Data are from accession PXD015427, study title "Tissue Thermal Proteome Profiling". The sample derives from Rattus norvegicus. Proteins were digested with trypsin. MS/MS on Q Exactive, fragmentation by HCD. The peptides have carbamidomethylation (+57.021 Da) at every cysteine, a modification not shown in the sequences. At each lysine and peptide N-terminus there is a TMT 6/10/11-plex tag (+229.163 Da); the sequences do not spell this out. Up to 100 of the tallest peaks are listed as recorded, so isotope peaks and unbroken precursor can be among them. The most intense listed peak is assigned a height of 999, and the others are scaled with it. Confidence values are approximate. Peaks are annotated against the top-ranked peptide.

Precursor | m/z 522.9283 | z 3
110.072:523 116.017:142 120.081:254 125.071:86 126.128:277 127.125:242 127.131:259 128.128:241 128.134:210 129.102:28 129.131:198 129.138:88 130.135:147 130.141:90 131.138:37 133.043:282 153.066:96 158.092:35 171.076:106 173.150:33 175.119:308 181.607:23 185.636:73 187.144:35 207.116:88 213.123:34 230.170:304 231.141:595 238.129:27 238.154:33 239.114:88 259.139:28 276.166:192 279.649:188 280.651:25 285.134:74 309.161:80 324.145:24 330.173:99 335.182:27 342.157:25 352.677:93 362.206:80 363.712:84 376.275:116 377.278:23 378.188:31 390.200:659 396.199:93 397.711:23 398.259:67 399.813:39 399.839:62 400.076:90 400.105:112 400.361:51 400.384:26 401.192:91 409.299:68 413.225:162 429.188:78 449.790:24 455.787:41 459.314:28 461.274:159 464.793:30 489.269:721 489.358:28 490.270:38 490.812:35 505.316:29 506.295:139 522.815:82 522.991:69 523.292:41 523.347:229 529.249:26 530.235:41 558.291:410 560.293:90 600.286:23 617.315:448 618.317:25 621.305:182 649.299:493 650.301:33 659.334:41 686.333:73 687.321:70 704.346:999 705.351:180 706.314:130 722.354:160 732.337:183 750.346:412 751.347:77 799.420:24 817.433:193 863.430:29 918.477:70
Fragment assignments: 175.119 -> y1, 276.166 -> y2, 413.225 -> y3, 207.116 -> y3^2, 560.293 -> y4, 617.315 -> y5, 309.161 -> y5^2, 704.346 -> y6, 352.677 -> y6^2, 817.433 -> y7, 918.477 -> y8, 390.200 -> b1, 489.269 -> b2, 649.299 -> b3, 750.346 -> b4, 863.430 -> b5, 158.092 -> y1-17, 259.139 -> y2-17, 396.199 -> y3-17, 600.286 -> y5-17, 686.333 -> y6-18, 687.321 -> y6-17, 799.420 -> y7-18, 732.337 -> b4-18, 362.206 -> a1, 461.274 -> a2, 621.305 -> a3, 722.354 -> a4, 239.114 -> internal HT, 285.134 -> internal FH, 342.157 -> internal GFH, 429.188 -> internal SGFH, 110.072 -> imm(H), 120.081 -> imm(F), 133.043 -> imm(C(cam)), 230.170 -> tag ion, 126.128 -> reporter, 127.125 -> reporter, 127.131 -> reporter, 128.128 -> reporter, 128.134 -> reporter, 129.131 -> reporter, 129.138 -> reporter, 130.135 -> reporter, 130.141 -> reporter, 131.138 -> reporter, 490.270 -> b2 M+1, 618.317 -> y5 M+1, 650.301 -> b3 M+1, 705.351 -> y6 M+1, 751.347 -> b4 M+1
Peptide call: CVCTLSGFHTR (confidence 0.99)
PTMs: only the fixed ones; Elemental formula: C63[13C]4H108N19[15N]O19S2; Calculated monoisotopic mass: 1565.7646 Da; Precursor mass error: -0.9 ppm; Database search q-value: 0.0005; Neutral mass: 1565.763 Da